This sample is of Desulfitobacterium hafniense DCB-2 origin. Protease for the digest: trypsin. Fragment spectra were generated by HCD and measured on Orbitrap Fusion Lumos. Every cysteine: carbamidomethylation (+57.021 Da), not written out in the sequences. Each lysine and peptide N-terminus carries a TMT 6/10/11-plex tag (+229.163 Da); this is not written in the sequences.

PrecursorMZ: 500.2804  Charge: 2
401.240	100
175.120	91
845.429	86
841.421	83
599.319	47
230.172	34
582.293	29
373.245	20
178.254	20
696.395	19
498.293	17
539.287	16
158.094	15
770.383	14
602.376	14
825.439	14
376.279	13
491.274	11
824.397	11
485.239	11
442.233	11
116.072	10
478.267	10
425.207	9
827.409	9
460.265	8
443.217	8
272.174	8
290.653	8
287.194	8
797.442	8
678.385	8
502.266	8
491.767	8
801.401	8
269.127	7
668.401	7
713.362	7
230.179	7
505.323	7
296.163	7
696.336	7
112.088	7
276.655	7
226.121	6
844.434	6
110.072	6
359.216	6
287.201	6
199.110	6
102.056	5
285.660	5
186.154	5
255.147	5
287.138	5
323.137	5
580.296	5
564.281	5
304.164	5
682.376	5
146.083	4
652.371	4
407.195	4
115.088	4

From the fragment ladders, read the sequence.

The neutral mass is 998.546 Da for the 2+ precursor at m/z 500.2804.

y ions read from the C-terminal end; the starting point is water plus a proton (19.018):
y1 175.120: +156.102 = R
y2 304.164: +129.044 = E
y4 502.266: +198.102 = perhaps P + T (order unknown)
y5 599.319: +97.053 = P
y6 713.362: +114.043 = N
Gap from the last y ion to MH+: 286.19 = G with the terminal +229.16

b fragments, read from the N-terminus, starting with one proton (1.007):
b1 287.194: +286.187 = G with the terminal +229.16
b2 401.240: +114.046 = N
b3 498.293: +97.053 = P
b5 696.395: +198.102 = perhaps P + T (order unknown)
b6 825.439: +129.044 = E
Last b ion to whole peptide (MH+, less water): 156.10 = R

That gives GNP{198.102}ER; these steps do not settle the rest.

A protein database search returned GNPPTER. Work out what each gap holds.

The gap of 198.102 is PT, calculated 198.100.
The whole peptide comes to 998.535 Da, against 998.546 measured.

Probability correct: 95%
Interpreted peaks: 102.056 (imm. E) | 112.088 (imm. R-NH3) | 158.094 (y1-NH3) | 175.120 (y1) | 199.110 (int PT) | 230.172 (tag ion) | 287.138 (y2-NH3) | 287.194 (b1) | 296.163 (int PPT) | 304.164 (y2) | 373.245 (a2) | 401.240 (b2) | 425.207 (int PPTE) | 485.239 (y4-NH3) | 491.274 (p-H2O²⁺) | 491.767 (p-NH3²⁺) | 498.293 (b3) | 502.266 (y4) | 582.293 (y5-NH3) | 599.319 (y5) | 668.401 (a5) | 678.385 (b5-H2O) | 696.336 (y6-NH3) | 696.395 (b5) | 713.362 (y6) | 797.442 (a6) | 825.439 (b6)